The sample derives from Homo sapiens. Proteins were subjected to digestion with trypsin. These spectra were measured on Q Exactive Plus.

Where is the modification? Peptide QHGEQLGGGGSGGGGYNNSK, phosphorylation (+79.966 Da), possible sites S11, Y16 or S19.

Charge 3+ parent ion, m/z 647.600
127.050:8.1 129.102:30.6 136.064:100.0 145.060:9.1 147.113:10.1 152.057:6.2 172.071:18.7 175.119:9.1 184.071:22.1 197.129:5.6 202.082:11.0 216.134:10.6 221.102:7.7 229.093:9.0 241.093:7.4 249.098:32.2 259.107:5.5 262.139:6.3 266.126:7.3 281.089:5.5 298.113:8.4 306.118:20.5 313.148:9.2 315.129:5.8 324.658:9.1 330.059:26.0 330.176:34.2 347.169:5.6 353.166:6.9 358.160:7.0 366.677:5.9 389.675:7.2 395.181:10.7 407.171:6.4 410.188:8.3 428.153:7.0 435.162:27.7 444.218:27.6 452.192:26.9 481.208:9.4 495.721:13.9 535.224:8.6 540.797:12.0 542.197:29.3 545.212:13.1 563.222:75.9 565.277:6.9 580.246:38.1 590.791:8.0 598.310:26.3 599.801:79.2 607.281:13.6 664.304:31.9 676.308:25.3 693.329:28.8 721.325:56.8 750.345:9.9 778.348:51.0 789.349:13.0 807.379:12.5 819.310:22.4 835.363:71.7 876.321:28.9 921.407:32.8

The modification resides on S19; written in full, QHGEQLGGGGSGGGGYNNS[Phospho]K. The evidence from y3 at 428.153 and y4 at 542.197 fits S19 and not Y16. The observation of y4 at 542.197, y7 at 819.310 and y8 at 876.321 is consistent with S19 and inconsistent with S11.

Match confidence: 99%
Annotation: internal GS-H2O at 127.050 | y1-H2O at 129.102 | internal GS at 145.060 | y1 at 147.113 | internal GGG at 172.071 | internal GGS-H2O at 184.071 | internal GGS at 202.082 | y2-H3PO4 at 216.134 | internal NN at 229.093 | b2-NH3 at 249.098 | b2 at 266.126 | b3-NH3 at 306.118 | internal GEQ at 315.129 | y3-H3PO4 at 330.176 | b6++ at 347.169 | b7-H2O++ at 366.677 | y8-H3PO4++ at 389.675 | b8-H2O++ at 395.181 | y3 at 428.153 | b4-NH3 at 435.162 | y4-H3PO4 at 444.218 | b4 at 452.192 | b11-H2O++ at 495.721 | y4 at 542.197 | b5-NH3 at 563.222 | b5 at 580.246 | y5-H3PO4 at 607.281 | y6-H3PO4 at 664.304 | b6-NH3 at 676.308 | b6 at 693.329 | y7-H3PO4 at 721.325 | b7 at 750.345 | y8-H3PO4 at 778.348 | b8-H2O at 789.349 | b8 at 807.379 | y7 at 819.310 | y9-H3PO4 at 835.363 | y8 at 876.321 | b10 at 921.407